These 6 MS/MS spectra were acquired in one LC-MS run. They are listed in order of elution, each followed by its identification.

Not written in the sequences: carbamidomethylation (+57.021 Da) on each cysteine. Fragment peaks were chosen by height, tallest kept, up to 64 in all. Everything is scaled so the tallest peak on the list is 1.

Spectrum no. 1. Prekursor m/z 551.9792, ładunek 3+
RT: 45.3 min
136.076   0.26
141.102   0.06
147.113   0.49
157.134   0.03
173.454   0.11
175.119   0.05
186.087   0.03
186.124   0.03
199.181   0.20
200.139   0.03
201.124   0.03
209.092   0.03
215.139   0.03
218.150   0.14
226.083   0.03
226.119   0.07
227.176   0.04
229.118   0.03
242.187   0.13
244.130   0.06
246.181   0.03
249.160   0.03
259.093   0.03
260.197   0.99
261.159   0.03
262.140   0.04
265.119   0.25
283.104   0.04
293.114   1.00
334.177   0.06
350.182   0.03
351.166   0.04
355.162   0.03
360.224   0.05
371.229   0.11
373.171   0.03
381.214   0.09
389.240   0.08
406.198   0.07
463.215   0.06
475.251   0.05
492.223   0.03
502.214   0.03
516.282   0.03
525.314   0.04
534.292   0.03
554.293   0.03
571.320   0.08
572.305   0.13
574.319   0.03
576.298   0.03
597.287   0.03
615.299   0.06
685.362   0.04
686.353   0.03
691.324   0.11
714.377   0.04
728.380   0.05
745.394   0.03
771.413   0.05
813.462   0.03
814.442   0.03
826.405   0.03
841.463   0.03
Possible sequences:
  LLDKEEIKNPNNVK 0.99
Explained intensity: 18%; Order taken from the database: D3-E6, P10-N11
Labelled peaks:
- y_1, 147.11
- a_2, 199.18
- y_5, 571.32
- y_3, 360.22
- b_6, 728.38
- y_6, 685.36
- b_2, 227.18
- y_12 2+, 714.38
- b_7, 841.46
- y_5-NH3, 554.29
- y_7, 813.46
- y_2, 246.18

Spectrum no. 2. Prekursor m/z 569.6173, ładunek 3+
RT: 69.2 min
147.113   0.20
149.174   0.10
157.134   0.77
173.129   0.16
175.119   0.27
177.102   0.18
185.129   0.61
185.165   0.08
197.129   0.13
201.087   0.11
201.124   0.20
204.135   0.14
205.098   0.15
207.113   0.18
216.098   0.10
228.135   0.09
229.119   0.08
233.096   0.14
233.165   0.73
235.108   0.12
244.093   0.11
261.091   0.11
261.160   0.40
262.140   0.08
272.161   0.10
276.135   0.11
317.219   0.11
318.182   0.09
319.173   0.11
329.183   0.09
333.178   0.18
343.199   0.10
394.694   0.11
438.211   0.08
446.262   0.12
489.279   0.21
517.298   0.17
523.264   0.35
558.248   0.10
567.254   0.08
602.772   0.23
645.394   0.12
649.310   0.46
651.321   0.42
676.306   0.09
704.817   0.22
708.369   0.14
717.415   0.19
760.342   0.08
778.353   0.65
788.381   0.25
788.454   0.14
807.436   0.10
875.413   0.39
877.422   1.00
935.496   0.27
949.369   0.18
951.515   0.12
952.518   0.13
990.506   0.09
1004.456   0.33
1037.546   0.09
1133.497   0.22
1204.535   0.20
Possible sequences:
  LALGFAEESHQGQYR with an M+1 precursor 0.90
Explained intensity: 37%; Order taken from the database: L1-A2, G12-Y14
Labelled peaks:
- a_2, 157.13
- b_2, 185.13
- y_5, 651.32
- y_7, 875.41
- y_4, 523.26
- y_8, 1004.46
- y_1, 175.12
- y_6, 788.38
- y_10 2+, 602.77
- y_9, 1133.50
- y_12 2+, 704.82
- y_10, 1204.54
- y_6 2+, 394.69
- int. GFA, 276.14
- y_9-H2O 2+, 558.25
- int. LGF, 318.18
- y_11 2+, 676.31
- y_7 2+, 438.21
- y_9 2+, 567.25

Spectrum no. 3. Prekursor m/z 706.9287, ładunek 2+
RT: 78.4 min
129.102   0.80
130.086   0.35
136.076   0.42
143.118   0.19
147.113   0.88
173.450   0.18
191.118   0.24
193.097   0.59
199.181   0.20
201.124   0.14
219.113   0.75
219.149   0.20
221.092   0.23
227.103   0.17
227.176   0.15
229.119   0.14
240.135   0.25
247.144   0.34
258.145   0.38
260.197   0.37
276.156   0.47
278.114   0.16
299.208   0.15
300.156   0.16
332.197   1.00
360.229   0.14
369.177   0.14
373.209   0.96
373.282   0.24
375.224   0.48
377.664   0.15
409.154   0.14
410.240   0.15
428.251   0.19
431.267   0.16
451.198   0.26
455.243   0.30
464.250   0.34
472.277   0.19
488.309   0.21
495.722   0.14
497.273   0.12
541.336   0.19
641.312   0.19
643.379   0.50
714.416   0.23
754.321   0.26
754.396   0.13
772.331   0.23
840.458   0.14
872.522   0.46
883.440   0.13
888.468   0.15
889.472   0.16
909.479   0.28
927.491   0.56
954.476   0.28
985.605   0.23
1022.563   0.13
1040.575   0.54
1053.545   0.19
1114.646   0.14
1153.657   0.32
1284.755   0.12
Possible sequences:
  KGIELGAGNSILIK 0.99
Explained intensity: 37%; Order taken from the database: G2-I3, G6-N9
Labelled peaks:
- y_1, 147.11
- y_1-H2O, 129.10
- b_10, 927.49
- b_11, 1040.58
- y_9, 872.52
- y_2, 260.20
- y_1-NH3, 130.09
- b_10 2+, 464.25
- b_12, 1153.66
- b_10-H2O 2+, 455.24
- b_10-H2O, 909.48
- y_3, 373.28
- y_10, 985.61
- b_5, 541.34
- b_4, 428.25
- int. GIE, 300.16
- b_3, 299.21
- b_4-H2O, 410.24
- y_11, 1114.65
- b_9, 840.46
- b_11-H2O, 1022.56
- y_13, 1284.76
Likely also present: VFIVAEISANHGR, 2+, precursor 706.89. Ions: b_2 247.14, b_3 360.23, y_6 641.31, y_7 754.40, y_8 883.44, y_9 954.48, y_10 1053.55

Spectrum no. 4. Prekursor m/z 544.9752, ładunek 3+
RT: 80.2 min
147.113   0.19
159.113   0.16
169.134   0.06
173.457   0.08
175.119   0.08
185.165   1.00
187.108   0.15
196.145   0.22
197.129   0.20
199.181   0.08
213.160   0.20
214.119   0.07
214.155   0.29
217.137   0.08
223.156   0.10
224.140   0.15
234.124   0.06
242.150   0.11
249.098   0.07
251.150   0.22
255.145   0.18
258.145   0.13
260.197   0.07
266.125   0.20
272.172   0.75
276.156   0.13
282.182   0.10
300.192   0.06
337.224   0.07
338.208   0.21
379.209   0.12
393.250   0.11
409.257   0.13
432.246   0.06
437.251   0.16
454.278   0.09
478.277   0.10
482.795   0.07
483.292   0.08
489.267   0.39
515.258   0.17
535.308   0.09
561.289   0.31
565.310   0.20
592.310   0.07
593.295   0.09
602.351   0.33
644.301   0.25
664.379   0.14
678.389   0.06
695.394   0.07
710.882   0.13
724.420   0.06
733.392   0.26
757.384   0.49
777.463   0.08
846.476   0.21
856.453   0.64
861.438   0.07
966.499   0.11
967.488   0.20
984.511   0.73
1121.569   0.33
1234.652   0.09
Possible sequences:
  VISVLHQVIENEPR 0.99
Explained intensity: 59%; Order taken from the database: V1-I2, N11-E12
Labelled peaks:
- a_2, 185.17
- y_2, 272.17
- y_8, 984.51
- y_7, 856.45
- y_6, 757.38
- y_9, 1121.57
- y_9 2+, 561.29
- y_5, 644.30
- int. LH, 251.15
- b_2, 213.16
- int. HQ, 266.13
- y_8-NH3, 967.49
- y_2-NH3, 255.15
- y_4, 515.26
- int. SVLH, 437.25
- int. SV-CO, 159.11
- int. SV, 187.11
- y_12 2+, 710.88
- int. LHQ, 379.21
- y_8-H2O, 966.50
- b_3-H2O, 282.18
- int. VLHQ, 478.28
- int. LH-CO, 223.16
- y_10, 1234.65
- y_1, 175.12
- b_7, 777.46
- b_3, 300.19

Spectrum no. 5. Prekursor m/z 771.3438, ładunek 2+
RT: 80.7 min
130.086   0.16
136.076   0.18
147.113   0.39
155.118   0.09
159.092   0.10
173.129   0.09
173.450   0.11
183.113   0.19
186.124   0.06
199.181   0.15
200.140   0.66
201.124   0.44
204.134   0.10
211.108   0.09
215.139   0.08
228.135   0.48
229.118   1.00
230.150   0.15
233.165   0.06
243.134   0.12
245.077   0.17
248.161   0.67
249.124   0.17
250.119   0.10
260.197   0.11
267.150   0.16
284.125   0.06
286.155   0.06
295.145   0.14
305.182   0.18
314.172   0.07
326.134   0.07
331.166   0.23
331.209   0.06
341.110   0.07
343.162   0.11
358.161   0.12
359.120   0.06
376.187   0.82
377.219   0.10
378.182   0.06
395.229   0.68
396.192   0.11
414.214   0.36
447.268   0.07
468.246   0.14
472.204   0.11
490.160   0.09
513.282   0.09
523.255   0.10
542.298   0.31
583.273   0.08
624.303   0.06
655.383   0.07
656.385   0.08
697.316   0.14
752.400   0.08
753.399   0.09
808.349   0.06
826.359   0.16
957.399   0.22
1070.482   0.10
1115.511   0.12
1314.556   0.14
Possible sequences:
  NLDELMENDYTGK 0.99
Explained intensity: 34%; Order taken from the database: N1-L2
Labelled peaks:
- a_2, 200.14
- b_2, 228.14
- y_1, 147.11
- y_8, 957.40
- Imm-Y, 136.08
- y_3, 305.18
- y_7, 826.36
- y_1-NH3, 130.09
- y_4, 468.25
- y_11, 1314.56
- y_6, 697.32
- int. LDE, 358.16
- b_3, 343.16
- b_4, 472.20
- y_9, 1070.48
- y_2, 204.13
- b_2-NH3, 211.11
- int. MEND, 490.16
- y_5, 583.27
- b_3-NH3, 326.13
- int. END-H2O, 341.11
- y_2-H2O, 186.12
- int. END, 359.12
- y_7-H2O, 808.35

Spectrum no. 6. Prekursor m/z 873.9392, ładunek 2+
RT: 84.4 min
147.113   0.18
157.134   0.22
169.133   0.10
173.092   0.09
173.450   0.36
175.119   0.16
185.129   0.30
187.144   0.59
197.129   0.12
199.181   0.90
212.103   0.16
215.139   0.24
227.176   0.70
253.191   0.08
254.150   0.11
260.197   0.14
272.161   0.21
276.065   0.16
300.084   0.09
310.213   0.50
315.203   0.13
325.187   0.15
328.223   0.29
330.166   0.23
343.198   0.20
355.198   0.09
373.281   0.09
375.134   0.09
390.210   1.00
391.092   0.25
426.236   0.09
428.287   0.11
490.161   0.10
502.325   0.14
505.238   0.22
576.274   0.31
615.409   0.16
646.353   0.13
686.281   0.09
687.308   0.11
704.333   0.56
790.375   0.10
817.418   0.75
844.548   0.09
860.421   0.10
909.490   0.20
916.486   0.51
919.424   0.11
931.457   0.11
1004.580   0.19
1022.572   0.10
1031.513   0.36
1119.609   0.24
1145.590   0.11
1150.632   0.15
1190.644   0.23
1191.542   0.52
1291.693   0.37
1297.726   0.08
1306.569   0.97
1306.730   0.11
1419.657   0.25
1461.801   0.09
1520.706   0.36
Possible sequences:
  LITIDCDVIQADGGTR 0.99
Explained intensity: 64%; Order taken from the database: G13-T15
Labelled peaks:
- y_4, 390.21
- y_12, 1306.57
- a_2, 199.18
- y_8, 817.42
- b_2, 227.18
- int. IT-CO, 187.14
- y_7, 704.33
- y_11, 1191.54
- y_9, 916.49
- b_3-H2O, 310.21
- y_10, 1031.51
- y_14, 1520.71
- y_6, 576.27
- b_3, 328.22
- y_13, 1419.66
- int. DCD, 391.09
- int. IT, 215.14
- int. TID, 330.17
- y_5, 505.24
- y_1, 175.12
- int. DC, 276.07
- int. IT-H2O, 197.13
- y_7-NH3, 687.31
- int. DCDV, 490.16
- int. CDV, 375.13
Likely also present: IATGLTADCTKLELLK, 2+, precursor 873.99. Ions: y_1 147.11, b_2 185.13, y_2 260.20, b_4 343.20, y_3 373.28, y_4 502.33, y_5 615.41, y_7 844.55, y_8 1004.58, y_9 1119.61, y_10 1190.64, y_11 1291.69, y_13 1461.80

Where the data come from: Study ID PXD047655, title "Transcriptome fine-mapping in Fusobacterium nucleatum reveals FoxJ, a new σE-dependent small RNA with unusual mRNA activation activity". Derived from Fusobacterium nucleatum subsp. nucleatum ATCC 23726. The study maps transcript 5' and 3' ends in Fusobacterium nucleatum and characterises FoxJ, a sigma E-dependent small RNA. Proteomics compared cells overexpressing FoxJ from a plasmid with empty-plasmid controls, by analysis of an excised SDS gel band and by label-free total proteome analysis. Experimental condition: strain: ATCC 23726; material: cells; genome: NZ_CP028109.1. Enzymatic digestion was performed using trypsin. Fragment spectra were generated by HCD and measured on Orbitrap Fusion.